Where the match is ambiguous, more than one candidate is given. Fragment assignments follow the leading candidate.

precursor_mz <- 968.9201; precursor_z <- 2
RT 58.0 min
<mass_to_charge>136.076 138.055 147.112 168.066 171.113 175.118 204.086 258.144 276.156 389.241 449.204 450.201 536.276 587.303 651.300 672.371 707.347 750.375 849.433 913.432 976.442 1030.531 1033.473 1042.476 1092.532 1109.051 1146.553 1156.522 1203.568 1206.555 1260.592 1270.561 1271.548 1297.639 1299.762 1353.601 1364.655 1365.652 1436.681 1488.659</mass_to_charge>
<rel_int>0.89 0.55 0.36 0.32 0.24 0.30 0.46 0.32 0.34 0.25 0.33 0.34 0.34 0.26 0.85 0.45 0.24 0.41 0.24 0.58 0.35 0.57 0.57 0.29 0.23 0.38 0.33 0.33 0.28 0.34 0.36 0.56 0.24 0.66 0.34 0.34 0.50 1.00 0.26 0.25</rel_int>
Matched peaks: 147.112 is y1+, 276.156 is y2+, 389.241 is y3+, 536.276 is y4+, 651.300 is y5+, 750.375 is y6+, 913.432 is y7+, 1042.476 is y8+, 1156.522 is y9+, 1270.561 is y10+, 171.113 is b2+, 449.204 is b4+, 258.144 is y2-H2O+, 587.303 is y5-CH4SO+, 849.433 is y7-CH4SO+, 1353.601 is y11-CH4SO+, 136.076 is imm. Y
Hits:
#1 LGYDAM(ox)NNEYVDM(ox)IEK | 99%
Elemental formula: C82H125N19O31S2; Calculated monoisotopic mass: 1935.8230 Da; Precursor mass error: +1.3 ppm; Share of listed intensity explained: 43%; Cleavages seen: 12 of 15; Neutral mass: 1935.826 Da; Order not shown by the fragments: L1-G2, Y3-D4, A5-M6

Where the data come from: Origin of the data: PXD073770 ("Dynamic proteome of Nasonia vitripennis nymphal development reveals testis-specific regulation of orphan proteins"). Derived from Nasonia vitripennis. Digest: trypsin. For these measurements the instrument was Q Exactive HF.